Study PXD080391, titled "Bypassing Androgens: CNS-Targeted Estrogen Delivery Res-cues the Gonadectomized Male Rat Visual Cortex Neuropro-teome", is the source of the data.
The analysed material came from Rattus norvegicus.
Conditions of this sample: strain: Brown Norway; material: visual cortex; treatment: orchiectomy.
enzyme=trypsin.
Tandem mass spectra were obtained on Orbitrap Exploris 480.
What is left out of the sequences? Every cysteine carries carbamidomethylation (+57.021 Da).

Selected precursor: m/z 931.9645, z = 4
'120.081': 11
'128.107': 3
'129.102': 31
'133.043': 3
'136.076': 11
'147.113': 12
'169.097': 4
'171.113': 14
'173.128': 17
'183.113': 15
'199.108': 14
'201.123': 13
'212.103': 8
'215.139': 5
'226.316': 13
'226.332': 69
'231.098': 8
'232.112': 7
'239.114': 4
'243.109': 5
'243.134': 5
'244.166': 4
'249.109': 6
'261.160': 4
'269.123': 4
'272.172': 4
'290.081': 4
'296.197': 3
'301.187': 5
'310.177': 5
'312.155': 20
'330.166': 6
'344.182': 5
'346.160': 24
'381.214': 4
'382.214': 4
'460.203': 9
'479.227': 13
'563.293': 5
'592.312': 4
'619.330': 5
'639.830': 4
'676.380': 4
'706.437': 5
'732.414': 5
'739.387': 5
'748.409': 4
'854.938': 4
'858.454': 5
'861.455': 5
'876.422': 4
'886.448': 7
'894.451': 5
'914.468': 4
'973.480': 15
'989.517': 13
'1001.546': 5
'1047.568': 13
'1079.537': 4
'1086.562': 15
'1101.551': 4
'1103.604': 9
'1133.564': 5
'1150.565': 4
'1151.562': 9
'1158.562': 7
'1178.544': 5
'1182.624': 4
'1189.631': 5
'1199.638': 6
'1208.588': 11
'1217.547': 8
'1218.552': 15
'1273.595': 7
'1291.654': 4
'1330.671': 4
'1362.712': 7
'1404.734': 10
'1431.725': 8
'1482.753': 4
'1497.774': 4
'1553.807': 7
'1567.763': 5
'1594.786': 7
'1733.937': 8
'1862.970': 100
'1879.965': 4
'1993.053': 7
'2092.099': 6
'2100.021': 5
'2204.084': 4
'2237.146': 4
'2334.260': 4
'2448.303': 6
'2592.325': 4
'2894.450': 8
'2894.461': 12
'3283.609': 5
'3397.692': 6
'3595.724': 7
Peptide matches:
* VTELECVSSQANAVHSHKTELSQTVQELEETLK [90%]
Molecular formula: C156H258N44O59S
Theoretical neutral mass: 3723.8261 Da
Precursor error: +0.7 ppm
Intensity explained: 20%
Bond coverage: 12 of 32
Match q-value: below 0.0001
Neutral mass: 3723.829 Da
Order not shown by the fragments: V1-T2, L4-V7, S8-Q10, A11-V14, H15-L21, S22-Q23, T24-V25, E29-L32
Fragment assignments:
147.113 → y1 +K
619.330 → y5
732.414 → y6 +L
861.455 → y7 +E
989.517 → y8 +Q
1189.631 → y10 +TV
1404.734 → y12 +SQ
2237.146 → y19
2592.325 → y23
2894.450 → y26 +SSQ
201.123 → b2 +VT
330.166 → b3 +E
129.102 → y1-H2O
183.113 → b2-H2O
312.155 → b3-H2O
173.128 → a2
133.043 → imm. C(cam)